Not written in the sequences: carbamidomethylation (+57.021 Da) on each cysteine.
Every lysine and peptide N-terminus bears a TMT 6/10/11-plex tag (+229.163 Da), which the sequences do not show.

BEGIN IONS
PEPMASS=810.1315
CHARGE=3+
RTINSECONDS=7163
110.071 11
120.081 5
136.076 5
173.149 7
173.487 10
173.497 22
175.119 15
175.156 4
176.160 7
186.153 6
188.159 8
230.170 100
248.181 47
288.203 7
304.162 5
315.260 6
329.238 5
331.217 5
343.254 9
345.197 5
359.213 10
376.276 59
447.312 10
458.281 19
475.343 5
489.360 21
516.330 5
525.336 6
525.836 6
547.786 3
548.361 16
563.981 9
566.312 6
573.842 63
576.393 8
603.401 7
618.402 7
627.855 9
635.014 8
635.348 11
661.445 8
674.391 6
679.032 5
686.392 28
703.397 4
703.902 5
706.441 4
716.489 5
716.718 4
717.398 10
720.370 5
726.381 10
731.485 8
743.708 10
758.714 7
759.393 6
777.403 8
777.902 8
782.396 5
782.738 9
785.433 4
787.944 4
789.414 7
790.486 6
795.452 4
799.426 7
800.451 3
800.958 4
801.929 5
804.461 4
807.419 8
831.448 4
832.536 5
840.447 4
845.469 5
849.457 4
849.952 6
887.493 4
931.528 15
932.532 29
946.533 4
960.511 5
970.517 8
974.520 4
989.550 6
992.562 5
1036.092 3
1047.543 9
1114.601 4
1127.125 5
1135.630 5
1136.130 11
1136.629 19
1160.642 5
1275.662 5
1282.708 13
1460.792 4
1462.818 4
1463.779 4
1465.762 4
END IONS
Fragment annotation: 136.076 [immonium Y], 230.170 [tag ion], 331.217 [a1], 359.213 [b1], 376.276 [y1], 489.360 [y2], 516.330 [b5++], 573.842 [b6++], 618.402 [y3], 674.391 [b4], 717.398 [b9++], 731.485 [y4], 804.461 [prec-NH3+++], 832.536 [y5], 840.447 [b11-H2O++], 849.457 [b11++], 849.952 [b11++ 13C], 970.517 [b13++], 1282.708 [y9]
Candidate: ETTIKDTGEYTLELK
Reliability: 99%
Modifications: only the fixed ones
Formula: C100[13C]12H185N20[15N]3O35
Explained intensity: 35%
Bonds covered: 10 of 14
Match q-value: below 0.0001
Precursor neutral mass: 2427.373 Da

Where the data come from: This one is from Sus scrofa domesticus. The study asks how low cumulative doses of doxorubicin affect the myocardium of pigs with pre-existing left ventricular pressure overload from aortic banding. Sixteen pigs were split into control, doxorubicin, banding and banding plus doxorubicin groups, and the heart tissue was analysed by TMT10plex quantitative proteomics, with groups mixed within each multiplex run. Sample conditions: strain: Large White; material: myocardial tissue. Peptides were generated by digestion with trypsin. Mass spectrometer: Orbitrap Fusion. Fragmentation method: HCD.